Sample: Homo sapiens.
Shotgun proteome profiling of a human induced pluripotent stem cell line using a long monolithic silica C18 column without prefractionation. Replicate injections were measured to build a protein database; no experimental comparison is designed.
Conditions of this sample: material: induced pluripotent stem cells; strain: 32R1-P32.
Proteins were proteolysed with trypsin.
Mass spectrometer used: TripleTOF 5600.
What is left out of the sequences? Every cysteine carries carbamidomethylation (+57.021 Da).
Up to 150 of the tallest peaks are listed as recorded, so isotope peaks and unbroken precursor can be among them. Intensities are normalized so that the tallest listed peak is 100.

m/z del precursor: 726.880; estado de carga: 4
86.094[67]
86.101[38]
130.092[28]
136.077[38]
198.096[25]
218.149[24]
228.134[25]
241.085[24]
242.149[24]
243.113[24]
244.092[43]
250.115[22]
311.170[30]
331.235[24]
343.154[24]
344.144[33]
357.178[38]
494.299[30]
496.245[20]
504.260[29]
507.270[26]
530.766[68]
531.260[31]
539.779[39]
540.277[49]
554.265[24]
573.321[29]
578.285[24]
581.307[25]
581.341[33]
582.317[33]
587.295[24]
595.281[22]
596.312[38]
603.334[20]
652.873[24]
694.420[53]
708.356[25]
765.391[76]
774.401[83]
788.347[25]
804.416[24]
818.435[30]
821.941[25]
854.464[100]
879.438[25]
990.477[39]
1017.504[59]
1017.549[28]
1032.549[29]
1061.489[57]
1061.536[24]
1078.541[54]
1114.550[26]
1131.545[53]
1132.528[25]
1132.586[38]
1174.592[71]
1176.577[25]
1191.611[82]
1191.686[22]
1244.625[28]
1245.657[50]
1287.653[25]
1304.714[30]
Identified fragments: {"218.149": "y2", "331.235": "y3", "494.299": "y4", "581.341": "y5", "694.420": "y6", "854.464": "y7", "1017.504": "y8", "1131.545": "y9", "1244.625": "y10", "243.113": "b2", "708.356": "b6", "504.260": "b9(2+)", "1078.541": "b10", "539.779": "b10(2+)", "1191.611": "b11", "596.312": "b11(2+)", "1304.714": "b12", "774.401": "b14(2+)", "1287.653": "b22(2+)", "1114.550": "y9-17", "554.265": "b5-17", "804.416": "b7-17", "990.477": "b9-17", "1061.489": "b10-17", "530.766": "b10-18(2+)", "531.260": "b10-17(2+)", "1174.592": "b11-17", "587.295": "b11-18(2+)", "765.391": "b14-18(2+)", "821.941": "b15-18(2+)", "228.134": "internal NI", "242.149": "internal IQ", "244.092": "internal QD", "357.178": "internal IQD", "86.094": "L/I immonium", "136.077": "Y immonium", "540.277": "b10(2+)+i"}
Peptide matches:
#1 QNIQSHLGEALIQDLINYCLSYIAK - very strong, 99%
Theoretical neutral mass: 2903.4851 Da; Explained intensity: 67%; Bond coverage: 16 of 24; Protein: Phosphomannomutase 2 (PMM2, O15305); Location: 85-109; Organism: Homo sapiens; Precursor neutral mass: 2903.491 Da; Stretches of unproven order: Q1-N2, I3-H6, L7-E9, Q13-D14, A24-K25